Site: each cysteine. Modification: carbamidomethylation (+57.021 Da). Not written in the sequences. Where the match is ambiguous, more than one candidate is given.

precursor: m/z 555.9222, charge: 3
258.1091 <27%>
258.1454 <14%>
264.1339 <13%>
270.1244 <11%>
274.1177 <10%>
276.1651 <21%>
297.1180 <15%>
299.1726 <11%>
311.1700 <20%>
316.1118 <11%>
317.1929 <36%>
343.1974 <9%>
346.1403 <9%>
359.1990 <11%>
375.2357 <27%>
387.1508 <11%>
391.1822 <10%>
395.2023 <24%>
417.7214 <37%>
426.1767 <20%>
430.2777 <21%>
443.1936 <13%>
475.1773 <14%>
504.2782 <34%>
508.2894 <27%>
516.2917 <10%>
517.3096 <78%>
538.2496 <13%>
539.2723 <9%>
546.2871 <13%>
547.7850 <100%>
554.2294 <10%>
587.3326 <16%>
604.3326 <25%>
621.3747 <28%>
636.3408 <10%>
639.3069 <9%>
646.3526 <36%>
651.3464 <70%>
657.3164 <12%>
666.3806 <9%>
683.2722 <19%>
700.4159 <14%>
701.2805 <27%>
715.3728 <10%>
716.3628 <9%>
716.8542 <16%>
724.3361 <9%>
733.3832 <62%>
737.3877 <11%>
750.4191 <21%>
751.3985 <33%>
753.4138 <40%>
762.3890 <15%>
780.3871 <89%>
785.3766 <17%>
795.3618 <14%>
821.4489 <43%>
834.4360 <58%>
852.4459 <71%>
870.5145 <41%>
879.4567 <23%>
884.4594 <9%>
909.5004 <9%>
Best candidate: QWQEEMTSESLAAR, probability 99%
PTMs: none | Chemical formula: C69H108N20O26S | Monoisotopic mass: 1664.7464 Da | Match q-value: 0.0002 | Observed mass: 1664.745 Da
Labelled peaks:
317.1929 → y3
343.1974 → SLAA internal
387.1508 → QEE internal
417.7214 → y8^2+
426.1767 → b3-17
430.2777 → y4
517.3096 → y5
554.2294 → b4-18
646.3526 → y6
683.2722 → b5-18
715.3728 → y7-18
716.3628 → y7-17
733.3832 → y7
834.4360 → y8
Another precursor seems to contribute: QYAELIYGR, 2+, precursor 556.79. Ions: y3 395.2023, y4 508.2894, y5 621.3747, y6 750.4191, y7 821.4489

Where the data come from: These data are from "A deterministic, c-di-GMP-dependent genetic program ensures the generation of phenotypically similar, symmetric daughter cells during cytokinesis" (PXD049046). Sample from Myxococcus xanthus. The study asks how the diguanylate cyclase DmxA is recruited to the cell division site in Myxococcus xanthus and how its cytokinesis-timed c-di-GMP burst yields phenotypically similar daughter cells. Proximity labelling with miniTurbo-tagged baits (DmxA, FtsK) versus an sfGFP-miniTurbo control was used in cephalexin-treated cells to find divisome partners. Conditions of this sample: material: cells; treatment: biotin 100 µM and cephalexin 35 µg/ml; time: 4 h; medium: 1% CTT liquid medium; extract: streptavidin enrichment of biotinylated proteins, on-bead tryptic digest. enzyme=trypsin. These are HCD spectra acquired on Orbitrap Exploris 480.